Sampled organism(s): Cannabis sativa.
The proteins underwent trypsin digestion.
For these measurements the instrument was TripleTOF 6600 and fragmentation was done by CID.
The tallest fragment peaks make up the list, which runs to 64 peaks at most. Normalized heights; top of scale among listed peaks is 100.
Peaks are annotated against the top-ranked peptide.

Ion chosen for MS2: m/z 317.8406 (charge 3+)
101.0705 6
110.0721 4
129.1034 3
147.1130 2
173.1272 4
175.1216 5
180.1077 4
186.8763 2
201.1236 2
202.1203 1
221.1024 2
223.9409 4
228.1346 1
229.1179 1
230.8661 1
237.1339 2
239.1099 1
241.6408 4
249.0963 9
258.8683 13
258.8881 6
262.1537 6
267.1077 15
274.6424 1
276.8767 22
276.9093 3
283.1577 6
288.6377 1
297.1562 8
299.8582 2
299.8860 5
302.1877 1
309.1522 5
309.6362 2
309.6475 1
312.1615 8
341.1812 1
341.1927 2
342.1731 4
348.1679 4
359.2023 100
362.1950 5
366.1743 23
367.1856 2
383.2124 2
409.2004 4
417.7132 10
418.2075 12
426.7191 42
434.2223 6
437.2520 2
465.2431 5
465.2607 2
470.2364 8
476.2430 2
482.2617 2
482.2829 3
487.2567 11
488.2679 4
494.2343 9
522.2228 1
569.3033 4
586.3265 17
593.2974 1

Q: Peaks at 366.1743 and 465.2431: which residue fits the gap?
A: The distance between the peaks is 99.0688, which fits the residue mass of valine (V), 99.0684.

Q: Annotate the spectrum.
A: Imm-Q = 101.0705, Imm-H = 110.0721, y1 = 175.1216, y3^2 = 180.1077, a2 = 201.1236, int. VQ = 228.1346, b2 = 229.1179, int. HV = 237.1339, int. EH-H2O = 249.0963, y2 = 262.1537, int. EH = 267.1077, b5-NH3^2 = 288.6377, b5^2 = 297.1562, prec-NH3^3 = 312.1615, y3-H2O = 341.1927, y3-NH3 = 342.1731, b3-H2O = 348.1679, y3 = 359.2023, y6^2 = 362.1950, b3 = 366.1743, y7-H2O^2 = 417.7132, y7-NH3^2 = 418.2075, y7^2 = 426.7191, a4 = 437.2520, b4 = 465.2431, y4-NH3 = 470.2364, y4 = 487.2567, int. EHVQ = 494.2343, y5-NH3 = 569.3033, y5 = 586.3265, b5 = 593.2974

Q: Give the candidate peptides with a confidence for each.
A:
#1 VEHVQPSR (confident, 99%)

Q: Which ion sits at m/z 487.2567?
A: m/z 487.2567: y4, the last 4 residues (QPSR), charge 1+.

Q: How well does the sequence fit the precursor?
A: Error +6.9 ppm vs. calculated m/z 317.8384.